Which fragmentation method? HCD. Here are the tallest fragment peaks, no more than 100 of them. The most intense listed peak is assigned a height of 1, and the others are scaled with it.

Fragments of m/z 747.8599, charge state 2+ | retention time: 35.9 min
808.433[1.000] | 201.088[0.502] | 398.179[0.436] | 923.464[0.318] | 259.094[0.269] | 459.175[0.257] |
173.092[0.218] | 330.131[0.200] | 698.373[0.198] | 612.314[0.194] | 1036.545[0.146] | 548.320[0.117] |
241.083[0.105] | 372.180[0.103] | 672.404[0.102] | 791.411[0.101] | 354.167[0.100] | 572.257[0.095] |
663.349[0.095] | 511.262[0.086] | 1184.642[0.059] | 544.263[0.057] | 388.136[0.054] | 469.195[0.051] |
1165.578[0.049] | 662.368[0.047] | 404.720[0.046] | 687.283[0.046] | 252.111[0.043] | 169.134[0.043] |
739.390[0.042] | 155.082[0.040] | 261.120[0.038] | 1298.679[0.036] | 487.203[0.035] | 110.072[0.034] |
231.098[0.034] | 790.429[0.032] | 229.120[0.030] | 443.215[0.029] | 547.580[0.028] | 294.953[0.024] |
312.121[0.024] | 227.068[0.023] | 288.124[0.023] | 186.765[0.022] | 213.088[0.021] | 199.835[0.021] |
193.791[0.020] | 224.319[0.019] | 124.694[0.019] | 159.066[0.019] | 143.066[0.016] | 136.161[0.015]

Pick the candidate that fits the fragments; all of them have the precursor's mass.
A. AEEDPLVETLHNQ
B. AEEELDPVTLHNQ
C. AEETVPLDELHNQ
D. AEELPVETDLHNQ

B

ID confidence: almost certain
Fragment assignments: immonium H (110.072), a2 (173.092), b2 (201.088), internal DP (213.088), internal LD (229.120), internal EE-CO (231.098), internal EE-H2O (241.083), internal HN (252.111), internal EE (259.094), y2 (261.120), b3-H2O (312.121), b3 (330.131), internal EEL-H2O (354.167), internal EEL (372.180), internal EEE (388.136), y3 (398.179), y7^2 (404.720), b4 (459.175), internal EELD (487.203), y4 (511.262), a5 (544.263), internal PVTLH (548.320), b5 (572.257), y5 (612.314), internal PVTLHN (662.368), b6 (687.283), y7-H2O (790.429), y7-NH3 (791.411), y7 (808.433), y8 (923.464), y9 (1036.545), y10 (1165.578)